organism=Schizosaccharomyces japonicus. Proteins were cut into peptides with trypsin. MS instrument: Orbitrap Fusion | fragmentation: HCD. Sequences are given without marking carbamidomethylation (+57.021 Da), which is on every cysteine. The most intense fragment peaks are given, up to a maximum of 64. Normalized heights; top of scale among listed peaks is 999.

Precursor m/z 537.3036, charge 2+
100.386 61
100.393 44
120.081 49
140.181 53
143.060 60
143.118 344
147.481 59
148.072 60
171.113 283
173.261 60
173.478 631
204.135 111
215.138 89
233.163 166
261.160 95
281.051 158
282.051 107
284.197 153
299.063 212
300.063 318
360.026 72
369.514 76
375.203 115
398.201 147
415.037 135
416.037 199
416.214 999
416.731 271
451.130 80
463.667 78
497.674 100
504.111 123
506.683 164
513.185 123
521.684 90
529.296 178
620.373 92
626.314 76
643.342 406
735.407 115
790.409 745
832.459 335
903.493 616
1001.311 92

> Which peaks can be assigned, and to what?
y4 416.214, y7 790.409, y8 903.493, y6 643.342, a2 143.118, b2 171.113, y5 529.296, internal LF-CO 233.163, b3 284.197, y4-H2O 398.201, internal LFN 375.203, y2 204.135, internal LF 261.160, y6-NH3 626.314, Imm-F 120.081

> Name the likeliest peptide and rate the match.
AVLFNIPDGK, 99%

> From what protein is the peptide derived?
glutamate--tRNA ligase (gus1, B6K3T6), residues 699 to 708.

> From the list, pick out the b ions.
b2 and b3.